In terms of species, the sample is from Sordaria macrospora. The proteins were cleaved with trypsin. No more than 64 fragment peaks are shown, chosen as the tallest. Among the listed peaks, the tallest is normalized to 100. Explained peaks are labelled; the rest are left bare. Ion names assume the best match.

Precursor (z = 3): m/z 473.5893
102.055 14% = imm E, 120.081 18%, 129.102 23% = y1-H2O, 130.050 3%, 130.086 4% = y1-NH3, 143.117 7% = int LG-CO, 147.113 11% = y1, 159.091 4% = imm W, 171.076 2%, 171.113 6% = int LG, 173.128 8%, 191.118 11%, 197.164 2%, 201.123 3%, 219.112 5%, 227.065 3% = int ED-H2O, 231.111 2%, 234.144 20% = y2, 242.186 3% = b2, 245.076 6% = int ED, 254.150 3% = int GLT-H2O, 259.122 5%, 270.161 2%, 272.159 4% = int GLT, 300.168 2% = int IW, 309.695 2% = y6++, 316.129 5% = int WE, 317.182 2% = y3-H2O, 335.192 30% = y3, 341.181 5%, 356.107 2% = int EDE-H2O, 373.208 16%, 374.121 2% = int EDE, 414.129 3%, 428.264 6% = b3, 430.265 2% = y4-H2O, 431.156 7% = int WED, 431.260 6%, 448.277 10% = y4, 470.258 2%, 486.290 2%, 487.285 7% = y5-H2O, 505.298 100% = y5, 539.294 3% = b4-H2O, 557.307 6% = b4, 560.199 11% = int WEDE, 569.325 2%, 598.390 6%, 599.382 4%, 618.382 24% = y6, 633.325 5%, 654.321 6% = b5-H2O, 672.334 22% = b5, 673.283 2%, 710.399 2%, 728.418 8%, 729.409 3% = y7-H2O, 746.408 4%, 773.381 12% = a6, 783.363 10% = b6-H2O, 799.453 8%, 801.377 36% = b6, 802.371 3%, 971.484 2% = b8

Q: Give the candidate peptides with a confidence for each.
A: KIWEDELGLTSK, confident
Further peaks fit a co-eluting peptide: FAELLPEK, charge 2, m/z 473.77; its peaks: b2 219.11, y3 373.21, y4 486.29, y6 728.42, y7 799.45